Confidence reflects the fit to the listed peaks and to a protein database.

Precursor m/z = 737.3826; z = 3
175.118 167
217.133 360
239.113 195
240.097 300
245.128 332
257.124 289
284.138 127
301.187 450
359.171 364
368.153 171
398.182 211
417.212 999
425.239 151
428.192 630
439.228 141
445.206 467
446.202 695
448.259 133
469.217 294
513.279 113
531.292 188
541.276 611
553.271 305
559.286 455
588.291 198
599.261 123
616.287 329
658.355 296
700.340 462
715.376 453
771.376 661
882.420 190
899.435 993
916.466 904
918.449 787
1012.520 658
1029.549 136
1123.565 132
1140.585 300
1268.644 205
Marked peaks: 175.118 (y(1)), 439.228 (y(3)), 553.271 (y(4)), 700.340 (y(5)), 771.376 (y(6)), 899.435 (y(7)), 1012.520 (y(8)), 1140.585 (y(9)), 1268.644 (y(10)), 245.128 (b(2)), 359.171 (b(3)), 446.202 (b(4)), 559.286 (b(5)), 658.355 (b(6)), 715.376 (b(7)), 428.192 (b(4)-H2O), 541.276 (b(5)-H2O), 217.133 (a(2)), 531.292 (a(5)), 257.124 (int QQ)
Rank 1: [Delta:H(2)C(2)]-FANSLVGVQQQLQAFNTYR
Conf.: 0.90
Calculated mass: 2209.1280 Da; Explained intensity: 57%; Cleavages seen: 15 of 18; Taxon: Mus musculus; Residues whose order the peaks leave open: F1-A2, V8-Q9, T17-Y18

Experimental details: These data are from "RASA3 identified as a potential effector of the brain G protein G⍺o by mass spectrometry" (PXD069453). The sample material stems from Mus musculus. Experimental condition: material: whole brain lysate immunoprecipitate; treatment: anti-Gαo IP, GTPγS; dose: 100 µM nucleotide; extract: gel plug in-gel tryptic digest. Digest: trypsin. Run on Q Exactive Plus.